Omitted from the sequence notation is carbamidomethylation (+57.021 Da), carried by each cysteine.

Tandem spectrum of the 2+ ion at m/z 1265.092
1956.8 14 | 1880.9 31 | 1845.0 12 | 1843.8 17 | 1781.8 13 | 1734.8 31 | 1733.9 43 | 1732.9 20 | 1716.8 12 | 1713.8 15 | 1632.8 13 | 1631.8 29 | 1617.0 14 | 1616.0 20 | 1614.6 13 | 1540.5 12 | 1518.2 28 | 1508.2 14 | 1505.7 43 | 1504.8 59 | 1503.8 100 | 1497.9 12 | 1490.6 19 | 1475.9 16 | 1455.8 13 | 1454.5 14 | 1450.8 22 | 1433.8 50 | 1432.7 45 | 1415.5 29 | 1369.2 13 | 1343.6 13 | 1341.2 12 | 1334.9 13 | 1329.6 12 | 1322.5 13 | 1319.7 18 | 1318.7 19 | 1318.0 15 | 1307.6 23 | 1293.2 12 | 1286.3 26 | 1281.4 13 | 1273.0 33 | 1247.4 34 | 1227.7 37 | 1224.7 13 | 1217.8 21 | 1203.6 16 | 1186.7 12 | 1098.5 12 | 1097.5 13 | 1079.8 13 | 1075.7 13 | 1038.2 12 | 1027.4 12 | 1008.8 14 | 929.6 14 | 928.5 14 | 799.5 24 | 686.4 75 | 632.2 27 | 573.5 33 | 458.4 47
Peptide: ELDEYFTQANDQM[Oxidation]EIIDGLIR, probability 99%
Mods: oxidation on M13 | Intensity explained: 46% | Bonds covered: 12 of 20 | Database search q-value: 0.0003 | From protein: Desmoplakin (Dsp, E9Q557)
Interpreted peaks: 458.4 = y4 | 573.5 = y5 | 632.2 = b5-18 | 686.4 = y6 | 799.5 = y7 | 928.5 = y8 | 1075.7 = y9 | 1097.5 = b9 | 1186.7 = y10-17 | 1203.6 = y10 | 1318.7 = y11 | 1319.7 = y11 M+1 | 1432.7 = y12 | 1433.8 = y12 M+1 | 1454.5 = b12 | 1503.8 = y13 | 1504.8 = y13 M+1 | 1631.8 = y14 | 1632.8 = y14 M+1 | 1732.9 = y15 | 1843.8 = b15 | 1956.8 = b16

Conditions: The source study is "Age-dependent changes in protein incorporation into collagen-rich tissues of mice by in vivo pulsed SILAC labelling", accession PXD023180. The sample was prepared from Mus musculus. Experimental condition: treatment: pulsed SILAC heavy lysine diet. Protein cleavage by trypsin. Note that fragmentation was by CID. Fragment m/z values are accurate only to about 0.5.